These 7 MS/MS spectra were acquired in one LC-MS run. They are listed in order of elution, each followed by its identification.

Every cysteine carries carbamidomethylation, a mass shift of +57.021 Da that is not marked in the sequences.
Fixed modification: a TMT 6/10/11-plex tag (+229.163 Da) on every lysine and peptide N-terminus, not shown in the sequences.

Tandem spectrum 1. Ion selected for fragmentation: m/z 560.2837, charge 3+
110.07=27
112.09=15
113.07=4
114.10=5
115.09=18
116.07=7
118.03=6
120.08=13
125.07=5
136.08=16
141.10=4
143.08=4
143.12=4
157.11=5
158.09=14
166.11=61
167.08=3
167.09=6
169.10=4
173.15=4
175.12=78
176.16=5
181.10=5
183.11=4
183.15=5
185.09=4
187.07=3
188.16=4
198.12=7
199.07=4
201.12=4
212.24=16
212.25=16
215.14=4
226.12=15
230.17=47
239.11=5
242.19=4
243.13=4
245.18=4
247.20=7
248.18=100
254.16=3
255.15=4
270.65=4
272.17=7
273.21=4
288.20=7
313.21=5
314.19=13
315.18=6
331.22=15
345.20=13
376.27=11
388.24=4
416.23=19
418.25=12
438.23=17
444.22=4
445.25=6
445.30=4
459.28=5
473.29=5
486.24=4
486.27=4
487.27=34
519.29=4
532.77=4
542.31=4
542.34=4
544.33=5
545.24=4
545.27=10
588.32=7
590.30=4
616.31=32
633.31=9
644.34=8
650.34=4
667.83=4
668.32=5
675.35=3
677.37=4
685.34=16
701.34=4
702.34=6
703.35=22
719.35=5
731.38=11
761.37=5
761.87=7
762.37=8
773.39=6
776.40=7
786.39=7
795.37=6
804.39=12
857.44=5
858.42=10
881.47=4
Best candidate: DAAESTPQFGDRR
Match confidence: secure, 99%
Protein match: Delta-aminolevulinic acid dehydratase (hemB, P43087); Organism: Synechococcus elongatus
Labelled peaks:
- y1, 175.12
- y2++, 166.11
- whole tag, 230.17
- b3, 487.27
- b4, 616.31
- b5, 703.35
- b2, 416.23
- int(AA-CO), 115.09
- y7++, 438.23
- b5-H2O, 685.34
- int(PQ), 226.12
- y2, 331.22
- immonium R-NH3, 112.09
- y1-NH3, 158.09
- y2-NH3, 314.19
- b1, 345.20
- immonium F, 120.08
- b6, 804.39
- y7-NH3, 858.42
- y5-NH3, 633.31
- b6-H2O, 786.39
- a4, 588.32
- a6, 776.40
- int(PQ-CO), 198.12
- a3, 459.28
- y7-H2O, 857.44
- y1-H2O, 157.11
- y12++ M+1, 668.32
- y2-H2O, 313.21
- y6-NH3, 761.37
- int(PQFGDR), 701.34
- y12++, 667.83
- y4-NH3, 486.24
- y4-H2O++, 243.13
- int(PQFGD), 545.24
- int(AA), 143.08
- y5, 650.34
- a2, 388.24
- a5, 675.35

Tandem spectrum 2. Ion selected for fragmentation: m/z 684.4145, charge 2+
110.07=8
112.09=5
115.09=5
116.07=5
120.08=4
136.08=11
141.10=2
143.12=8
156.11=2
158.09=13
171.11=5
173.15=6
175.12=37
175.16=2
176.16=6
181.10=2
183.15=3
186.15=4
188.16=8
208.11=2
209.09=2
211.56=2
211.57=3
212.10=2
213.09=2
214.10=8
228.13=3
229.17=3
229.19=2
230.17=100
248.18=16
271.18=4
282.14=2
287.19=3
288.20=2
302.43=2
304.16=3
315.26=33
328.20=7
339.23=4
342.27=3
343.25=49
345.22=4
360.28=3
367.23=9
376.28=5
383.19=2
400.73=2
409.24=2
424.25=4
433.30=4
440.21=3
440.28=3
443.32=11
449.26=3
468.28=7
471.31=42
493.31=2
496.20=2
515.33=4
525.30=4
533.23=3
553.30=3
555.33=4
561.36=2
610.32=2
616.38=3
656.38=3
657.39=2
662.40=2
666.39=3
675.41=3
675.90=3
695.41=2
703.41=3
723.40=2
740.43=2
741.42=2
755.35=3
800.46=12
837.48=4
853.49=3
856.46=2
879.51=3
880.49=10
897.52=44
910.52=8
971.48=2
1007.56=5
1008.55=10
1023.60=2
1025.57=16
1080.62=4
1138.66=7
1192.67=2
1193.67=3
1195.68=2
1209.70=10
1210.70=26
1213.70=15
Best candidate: IQPPSTGIGLR
Match confidence: secure, 99%
Protein match: 3-phosphoshikimate 1-carboxyvinyltransferase (aroA, Q31RQ5); Organism: Synechococcus elongatus
Labelled peaks:
- whole tag, 230.17
- b1, 343.25
- y9, 897.52
- b2, 471.31
- y1, 175.12
- a1, 315.26
- y10, 1025.57
- y1-NH3, 158.09
- y8, 800.46
- a2, 443.32
- y9-NH3, 880.49
- y10-NH3, 1008.55
- b7, 910.52
- int(GI-CO), 143.12
- y3-NH3, 328.20
- immonium R-NH3, 112.09
- int(GI), 171.11
- y10-H2O, 1007.56
- b9, 1080.62
- y5, 515.33
- y2-NH3, 271.18
- y3, 345.22
- int(PPSTGI), 553.30
- y9++, 449.26
- int(GIG), 228.13
- prec-NH3++, 675.90
- int(PPSTG), 440.21
- y7, 703.41
- b6, 853.49
- y6, 616.38
- y9-H2O, 879.51
- prec-H2O++, 675.41
- y2, 288.20
- int(PPS), 282.14
- b8, 1023.60
- y8++, 400.73
- int(PPST), 383.19

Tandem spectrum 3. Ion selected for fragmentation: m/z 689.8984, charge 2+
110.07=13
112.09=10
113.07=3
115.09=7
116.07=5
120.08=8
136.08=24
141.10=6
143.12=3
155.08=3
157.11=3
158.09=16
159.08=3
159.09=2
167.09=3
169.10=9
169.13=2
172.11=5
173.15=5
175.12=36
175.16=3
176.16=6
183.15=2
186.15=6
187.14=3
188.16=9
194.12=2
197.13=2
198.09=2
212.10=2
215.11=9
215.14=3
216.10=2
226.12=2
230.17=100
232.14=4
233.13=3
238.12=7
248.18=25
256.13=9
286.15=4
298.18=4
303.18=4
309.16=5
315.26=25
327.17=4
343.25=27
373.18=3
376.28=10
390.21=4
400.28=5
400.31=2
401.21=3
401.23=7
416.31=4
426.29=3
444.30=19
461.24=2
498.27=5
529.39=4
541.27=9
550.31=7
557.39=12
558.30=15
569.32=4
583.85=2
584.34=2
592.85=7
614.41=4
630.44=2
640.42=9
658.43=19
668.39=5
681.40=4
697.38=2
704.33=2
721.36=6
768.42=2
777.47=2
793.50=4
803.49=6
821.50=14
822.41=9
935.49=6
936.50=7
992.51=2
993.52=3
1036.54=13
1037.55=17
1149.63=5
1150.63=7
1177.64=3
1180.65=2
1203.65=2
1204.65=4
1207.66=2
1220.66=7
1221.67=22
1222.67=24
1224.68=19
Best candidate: LTLTYPASAGR
Match confidence: secure, 99%
Labelled peaks:
- whole tag, 230.17
- y1, 175.12
- b1, 343.25
- a1, 315.26
- immonium Y, 136.08
- b4, 658.43
- b2, 444.30
- y10 M+1, 1037.55
- y1-NH3, 158.09
- y6, 558.30
- b5, 821.50
- y10, 1036.54
- b3, 557.39
- immonium R-NH3, 112.09
- y6-NH3, 541.27
- y8, 822.41
- b4-H2O, 640.42
- y2-NH3, 215.11
- int(PAS), 256.13
- y9 M+1, 936.50
- int(PAS-H2O), 238.12
- y9, 935.49
- b5-H2O, 803.49
- y7, 721.36
- y3-NH3, 286.15
- y3, 303.18
- int(PASA), 327.17
- a2, 416.31
- y2, 232.14
- a3, 529.39
- a5, 793.50
- y4, 390.21
- y4-NH3, 373.18
- y1-H2O, 157.11
- b2-H2O, 426.29
- int(SAG), 216.10
- a4, 630.44
- y5, 461.24
- y7-NH3, 704.33
- int(SAG-H2O), 198.09

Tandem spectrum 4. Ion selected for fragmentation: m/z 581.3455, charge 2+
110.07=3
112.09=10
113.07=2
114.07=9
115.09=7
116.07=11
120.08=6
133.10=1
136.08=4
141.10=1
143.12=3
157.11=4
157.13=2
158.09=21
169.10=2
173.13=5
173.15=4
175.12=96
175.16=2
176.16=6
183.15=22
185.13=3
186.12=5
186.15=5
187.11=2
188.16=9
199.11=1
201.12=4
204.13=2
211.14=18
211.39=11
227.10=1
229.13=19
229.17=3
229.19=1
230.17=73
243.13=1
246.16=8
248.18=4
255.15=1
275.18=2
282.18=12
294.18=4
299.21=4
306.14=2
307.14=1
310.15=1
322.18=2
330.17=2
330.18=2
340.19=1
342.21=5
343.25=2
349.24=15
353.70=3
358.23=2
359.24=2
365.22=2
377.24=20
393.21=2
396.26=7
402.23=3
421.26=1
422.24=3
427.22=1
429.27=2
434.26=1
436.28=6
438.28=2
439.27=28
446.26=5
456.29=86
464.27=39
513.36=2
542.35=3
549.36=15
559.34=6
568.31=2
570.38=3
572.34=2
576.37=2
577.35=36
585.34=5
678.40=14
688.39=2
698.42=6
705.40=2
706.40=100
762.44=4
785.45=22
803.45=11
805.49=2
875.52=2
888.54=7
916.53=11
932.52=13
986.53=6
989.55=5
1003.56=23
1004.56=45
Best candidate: FSIEPLAR
Match confidence: secure, 99%
Protein match: DNA-directed RNA polymerase subunit alpha (rpoA, Q31L30); Organism: Synechococcus elongatus
Labelled peaks:
- b4, 706.40
- y1, 175.12
- y4, 456.29
- whole tag, 230.17
- b2, 464.27
- b3, 577.35
- y4-NH3, 439.27
- y7, 785.45
- int(PL-CO), 183.15
- y1-NH3, 158.09
- b1, 377.24
- y2-NH3, 229.13
- int(PL), 211.14
- a1, 349.24
- a3, 549.36
- a4, 678.40
- int(PLA), 282.18
- b6, 916.53
- b5, 803.45
- immonium R-NH3, 112.09
- y2, 246.16
- a6, 888.54
- a2, 436.28
- immonium F, 120.08
- b3-H2O, 559.34
- y6, 698.42
- int(SI-CO), 173.13
- y3-NH3, 342.21
- y5, 585.34
- b2-H2O, 446.26
- int(SI), 201.12
- y1-H2O, 157.11
- int(LA), 185.13
- int(IEP-H2O), 322.18
- b4-H2O, 688.39
- y5-NH3, 568.31
- int(SIE), 330.17
- y3, 359.24
- y4-H2O, 438.28
- prec-H2O++, 572.34
- int(LA-CO), 157.13
- int(EP), 227.10
- int(IE), 243.13
- int(SIEP), 427.22
- int(EP-CO), 199.11
- int(IEP), 340.19

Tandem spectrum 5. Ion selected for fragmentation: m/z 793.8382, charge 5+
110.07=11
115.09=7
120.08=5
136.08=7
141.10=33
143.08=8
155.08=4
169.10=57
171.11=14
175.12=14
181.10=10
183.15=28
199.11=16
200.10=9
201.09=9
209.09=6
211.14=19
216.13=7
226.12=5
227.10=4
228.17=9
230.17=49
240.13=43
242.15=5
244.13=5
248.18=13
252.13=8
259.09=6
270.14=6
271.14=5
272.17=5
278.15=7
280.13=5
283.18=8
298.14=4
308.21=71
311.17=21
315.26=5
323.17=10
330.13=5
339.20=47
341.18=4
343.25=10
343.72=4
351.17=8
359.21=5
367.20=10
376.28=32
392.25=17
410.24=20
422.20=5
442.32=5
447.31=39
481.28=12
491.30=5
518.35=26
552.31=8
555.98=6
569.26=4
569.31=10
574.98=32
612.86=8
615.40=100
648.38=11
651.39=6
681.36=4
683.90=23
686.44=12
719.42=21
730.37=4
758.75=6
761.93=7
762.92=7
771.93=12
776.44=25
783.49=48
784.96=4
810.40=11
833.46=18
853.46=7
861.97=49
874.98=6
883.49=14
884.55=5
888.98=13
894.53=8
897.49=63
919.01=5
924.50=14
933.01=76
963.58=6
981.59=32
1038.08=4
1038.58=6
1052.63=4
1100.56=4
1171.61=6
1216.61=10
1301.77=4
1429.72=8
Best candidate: IVSIRPAEEAAANNGAAPLQAAAEEPAAAPTPAPAAK
Match confidence: secure, 99%
Protein match: Ferredoxin--NADP reductase (Synpcc7942_0978, Q31PL1); Organism: Synechococcus elongatus
Labelled peaks:
- y4, 615.40
- b17++, 933.01
- y4++, 308.21
- b16++, 897.49
- int(PA), 169.10
- whole tag, 230.17
- b15++, 861.97
- y6, 783.49
- int(PLQ), 339.20
- int(AAP), 240.13
- y2, 447.31
- int(PA-CO), 141.10
- y1, 376.28
- y8, 981.59
- int(PL-CO), 183.15
- y3, 518.35
- b13++, 776.44
- b11++, 683.90
- b12++, 719.42
- int(PAAA), 311.17
- int(APLQ), 410.24
- int(PL), 211.14
- b14++, 833.46
- y6++, 392.25
- int(PT), 199.11
- int(PT-CO), 171.11
- b17-NH3++, 924.50
- b16-NH3++, 888.98
- int(PLQAA), 481.28
- y5, 686.44
- b10++, 648.38
- b1, 343.25
- int(APTP), 367.20
- int(PT-H2O), 181.10
- int(QA), 200.10
- int(AE), 201.09
- int(APT-H2O), 252.13
- int(PLQAAA), 552.31
- b9++, 612.86
- int(AA), 143.08
- b15-NH3++, 853.46
- int(AA-CO), 115.09
- b19++ M+1, 1038.58
- int(APT), 270.14
- int(EP-H2O), 209.09
- y8-H2O, 963.58
- int(EE), 259.09
- y7, 884.55
- int(AEE), 330.13
- int(QAA), 271.14
- a1, 315.26
- int(PAE-H2O), 280.13
- int(LQ), 242.15
- y8++, 491.30
- b2, 442.32
- y9, 1052.63
- int(PAE), 298.14
- y5++, 343.72
- b19++, 1038.08
- int(AAPT), 341.18
- int(EP), 227.10
- int(PAEEAA), 569.26

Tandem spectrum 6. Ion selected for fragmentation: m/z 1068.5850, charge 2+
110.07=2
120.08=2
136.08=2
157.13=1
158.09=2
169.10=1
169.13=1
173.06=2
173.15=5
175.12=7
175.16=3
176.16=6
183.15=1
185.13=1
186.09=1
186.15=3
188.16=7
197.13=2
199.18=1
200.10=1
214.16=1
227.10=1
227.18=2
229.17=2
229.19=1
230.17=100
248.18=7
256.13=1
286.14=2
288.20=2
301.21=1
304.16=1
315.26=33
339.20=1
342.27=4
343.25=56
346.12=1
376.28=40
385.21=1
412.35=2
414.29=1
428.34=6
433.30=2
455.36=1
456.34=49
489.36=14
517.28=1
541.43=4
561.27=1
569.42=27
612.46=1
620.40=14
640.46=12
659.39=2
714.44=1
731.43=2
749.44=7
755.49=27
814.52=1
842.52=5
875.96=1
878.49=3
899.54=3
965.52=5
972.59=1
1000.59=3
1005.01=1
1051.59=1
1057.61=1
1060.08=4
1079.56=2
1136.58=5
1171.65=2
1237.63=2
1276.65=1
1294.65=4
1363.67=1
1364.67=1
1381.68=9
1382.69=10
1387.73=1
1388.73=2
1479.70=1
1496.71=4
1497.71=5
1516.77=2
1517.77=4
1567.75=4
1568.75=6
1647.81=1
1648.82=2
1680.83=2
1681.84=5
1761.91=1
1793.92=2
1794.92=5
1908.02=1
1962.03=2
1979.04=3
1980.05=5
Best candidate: ILLADSGTGNSEEMLK
Match confidence: secure, 99%
Labelled peaks:
- whole tag, 230.17
- b1, 343.25
- b2, 456.34
- y1, 376.28
- a1, 315.26
- b5, 755.49
- b3, 569.42
- y2, 489.36
- y3, 620.40
- b4, 640.46
- y11 M+1, 1382.69
- y11, 1381.68
- y4, 749.44
- y13 M+1, 1568.75
- a2, 428.34
- y12 M+1, 1497.71
- y6, 965.52
- y14 M+1, 1681.84
- b6, 842.52
- y8, 1136.58
- y13, 1567.75
- a3, 541.43
- y10, 1294.65
- prec-NH3++, 1060.08
- b13 M+1, 1517.77
- y12, 1496.71
- b7, 899.54
- y5, 878.49
- b8, 1000.59
- b10, 1171.65
- b13, 1516.77
- b14 M+1, 1648.82
- y14, 1680.83
- y9, 1237.63
- y7, 1079.56
- y15, 1793.92
- int(LL), 227.18
- b12 M+1, 1388.73
- y4-H2O, 731.43
- b12, 1387.73
- int(LL-CO), 199.18
- b9, 1057.61
- y11-NH3, 1364.67
- int(LA-CO), 157.13
- b14, 1647.81
- y11-H2O, 1363.67
- a4, 612.46
- int(SEE), 346.12
- a6, 814.52
- int(LA), 185.13
- a8, 972.59
- y10-H2O, 1276.65

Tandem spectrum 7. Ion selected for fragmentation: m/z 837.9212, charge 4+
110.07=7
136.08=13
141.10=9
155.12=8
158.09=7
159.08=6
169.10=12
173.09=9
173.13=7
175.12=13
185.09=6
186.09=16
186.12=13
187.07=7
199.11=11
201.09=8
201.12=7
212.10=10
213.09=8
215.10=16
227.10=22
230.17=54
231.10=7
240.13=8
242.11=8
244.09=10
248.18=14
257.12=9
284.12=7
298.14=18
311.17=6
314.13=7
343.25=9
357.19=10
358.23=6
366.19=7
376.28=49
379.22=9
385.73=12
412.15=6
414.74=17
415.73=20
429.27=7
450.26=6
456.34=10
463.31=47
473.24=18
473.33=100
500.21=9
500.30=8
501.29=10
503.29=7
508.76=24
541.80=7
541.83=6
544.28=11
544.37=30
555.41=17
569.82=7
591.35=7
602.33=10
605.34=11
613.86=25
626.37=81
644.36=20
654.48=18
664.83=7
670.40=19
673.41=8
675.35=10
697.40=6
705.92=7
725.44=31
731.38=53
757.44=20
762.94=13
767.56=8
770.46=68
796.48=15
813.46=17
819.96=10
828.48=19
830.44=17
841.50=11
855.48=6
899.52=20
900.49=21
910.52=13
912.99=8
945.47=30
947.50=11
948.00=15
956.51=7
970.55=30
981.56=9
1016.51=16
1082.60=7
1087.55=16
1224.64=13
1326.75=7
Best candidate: AAETEVDAASATVETTATETAEEAPEAPK
Match confidence: secure, 99%
Labelled peaks:
- y2, 473.33
- y5, 770.46
- whole tag, 230.17
- b5, 731.38
- y1, 376.28
- y3, 544.37
- b7, 945.47
- int(EAP), 298.14
- b6, 830.44
- b8, 1016.51
- b9, 1087.55
- y5++, 385.73
- y6, 841.50
- b4, 602.33
- b3, 501.29
- y4, 673.41

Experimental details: The sample under study is from Synechococcus elongatus PCC 7942 = FACHB-805. Experimental condition: strain: PCC 7942. The digestion used trypsin. These spectra were measured on Q Exactive HF.